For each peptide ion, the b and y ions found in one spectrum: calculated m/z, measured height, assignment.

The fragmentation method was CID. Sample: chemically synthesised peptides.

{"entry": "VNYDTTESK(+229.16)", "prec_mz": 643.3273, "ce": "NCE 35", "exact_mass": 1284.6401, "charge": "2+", "mz": [214.119, 376.276, 377.182, 397.727, 463.308, 492.209, 536.772, 592.350, 593.257, 693.398, 694.304, 794.446, 823.347, 909.473, 910.379, 1072.536], "ab": [40, 170, 90, 10, 1000, 150, 90, 220, 90, 130, 100, 140, 770, 90, 80, 80], "label": ["b2", "y1", "b3", "y5^2+", "y2", "b4", "y7^2+", "y3", "b5", "y4", "b6", "y5", "b7", "y6", "b8", "y7"]}

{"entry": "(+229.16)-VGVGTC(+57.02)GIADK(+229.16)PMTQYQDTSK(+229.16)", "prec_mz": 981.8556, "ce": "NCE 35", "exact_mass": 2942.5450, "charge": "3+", "mz": [564.355, 758.932, 892.984, 1159.598, 1190.606, 1230.119, 1308.164, 1427.704], "ab": [200, 200, 1000, 600, 300, 100, 100, 100], "label": ["y3", "b11^2+", "y11^2+", "b10", "b18^2+", "y18^2+", "y20^2+", "y10"]}

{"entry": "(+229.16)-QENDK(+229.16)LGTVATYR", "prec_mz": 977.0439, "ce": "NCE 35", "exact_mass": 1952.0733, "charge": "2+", "mz": [338.182, 358.229, 439.230, 487.271, 510.267, 593.845, 601.314, 609.336, 619.377, 622.356, 672.880, 676.890, 710.383, 716.341, 722.414, 733.912, 757.933, 767.405, 798.433, 808.456, 880.489, 889.988, 1073.599, 1186.683, 1237.747, 1243.705, 1344.752, 1352.774, 1443.821, 1466.816, 1514.858, 1595.859, 1615.906, 1778.969], "ab": [30, 80, 30, 110, 70, 20, 80, 40, 650, 30, 80, 30, 50, 1000, 110, 220, 160, 160, 90, 130, 170, 120, 100, 100, 800, 50, 30, 40, 50, 80, 40, 60, 20, 100], "label": ["y2", "b1", "y3", "b2", "y4", "b6^2+", "b3", "y5", "y9^2+", "b7^2+", "b8^2+", "y10^2+", "y6", "b4", "b9^2+", "y11^2+", "b10^2+", "y7", "y12^2+", "b11^2+", "y8", "b12^2+", "b5", "b6", "y9", "b7", "b8", "y10", "b9", "y11", "b10", "y12", "b11", "b12"]}